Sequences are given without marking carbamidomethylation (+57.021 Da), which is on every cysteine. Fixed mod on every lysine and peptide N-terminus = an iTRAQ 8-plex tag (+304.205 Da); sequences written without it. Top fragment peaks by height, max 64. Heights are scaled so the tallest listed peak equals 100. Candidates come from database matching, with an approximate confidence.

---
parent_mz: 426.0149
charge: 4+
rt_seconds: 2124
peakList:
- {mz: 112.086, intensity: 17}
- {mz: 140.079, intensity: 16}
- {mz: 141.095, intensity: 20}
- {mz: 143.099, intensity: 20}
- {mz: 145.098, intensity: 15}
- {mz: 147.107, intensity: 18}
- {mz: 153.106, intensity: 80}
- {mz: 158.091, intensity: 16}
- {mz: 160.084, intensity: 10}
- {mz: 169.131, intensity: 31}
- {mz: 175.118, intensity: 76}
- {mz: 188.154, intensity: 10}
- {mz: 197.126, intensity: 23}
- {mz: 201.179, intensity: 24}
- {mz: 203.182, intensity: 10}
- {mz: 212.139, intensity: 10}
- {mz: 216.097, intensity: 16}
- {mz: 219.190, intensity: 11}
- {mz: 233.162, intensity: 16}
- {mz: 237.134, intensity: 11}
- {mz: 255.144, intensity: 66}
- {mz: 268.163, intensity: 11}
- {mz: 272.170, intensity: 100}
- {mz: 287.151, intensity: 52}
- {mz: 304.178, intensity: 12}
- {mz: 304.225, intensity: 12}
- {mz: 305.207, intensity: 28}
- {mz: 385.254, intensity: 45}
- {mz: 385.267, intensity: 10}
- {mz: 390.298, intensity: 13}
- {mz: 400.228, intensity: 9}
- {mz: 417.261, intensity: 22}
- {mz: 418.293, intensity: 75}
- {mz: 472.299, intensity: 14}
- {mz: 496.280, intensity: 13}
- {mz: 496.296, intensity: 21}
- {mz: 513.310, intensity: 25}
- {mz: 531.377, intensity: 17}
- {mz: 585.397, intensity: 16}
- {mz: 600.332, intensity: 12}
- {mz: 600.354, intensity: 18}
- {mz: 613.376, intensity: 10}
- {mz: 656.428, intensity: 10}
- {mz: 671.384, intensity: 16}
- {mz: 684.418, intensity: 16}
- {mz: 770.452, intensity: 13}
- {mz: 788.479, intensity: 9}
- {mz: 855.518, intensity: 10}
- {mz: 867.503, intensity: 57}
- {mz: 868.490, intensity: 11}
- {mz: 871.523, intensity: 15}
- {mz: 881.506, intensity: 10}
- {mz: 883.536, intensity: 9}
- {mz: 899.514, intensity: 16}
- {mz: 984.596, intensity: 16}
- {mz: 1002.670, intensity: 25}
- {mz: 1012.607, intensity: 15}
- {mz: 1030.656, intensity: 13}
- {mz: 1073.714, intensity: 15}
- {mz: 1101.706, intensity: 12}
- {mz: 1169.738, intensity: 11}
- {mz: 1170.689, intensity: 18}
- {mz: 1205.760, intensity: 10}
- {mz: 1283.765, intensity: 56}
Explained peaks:
112.09,R-NH3 immonium
158.09,y(1)-NH3
169.13,internal-PV-CO
175.12,y(1)
197.13,internal-PV
216.10,internal-SQ
255.14,y(2)-NH3
268.16,internal-PVA
272.17,y(2)
304.18,internal-FR
385.25,y(3)
390.30,a(1)
417.26,internal-LFR
418.29,b(1)
496.30,y(4)-NH3
513.31,y(4)
531.38,b(2)
600.35,y(5)
671.38,y(6)
770.45,y(7)
867.50,y(8)
1002.67,a(6)
1030.66,b(6)
1073.71,a(7)
1101.71,b(7)
1170.69,y(10)
1283.77,y(11)
Match: ILFRPVASQLPR (99%)
Modified residues: only the fixed ones | Calculated mass: 1700.0404 Da | Mass error: -5.8 ppm | Intensity explained: 58% | Protein match: Prohibitin 1 (Phb1, P67778) | Protein positions: 94-105 | Taxon: Mus musculus | Measured neutral mass: 1700.030 Da | Order not fixed by the main ion series: F3-R4

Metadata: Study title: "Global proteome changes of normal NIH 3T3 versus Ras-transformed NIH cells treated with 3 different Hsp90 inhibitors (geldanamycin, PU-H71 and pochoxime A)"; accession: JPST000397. Sample: Mus musculus. Sample details: material: cultured fibroblast cells; time: 24 h treatment; medium: DMEM with 10% fetal bovine serum; mixed in run: normal NIH-3T3 and Ras-transformed NIH-3T3 cells treated with vehicle (DMSO), geldanamycin, PU-H71 or pochoxime A. Digestion of the proteins employed trypsin. Recorded on TripleTOF 5600.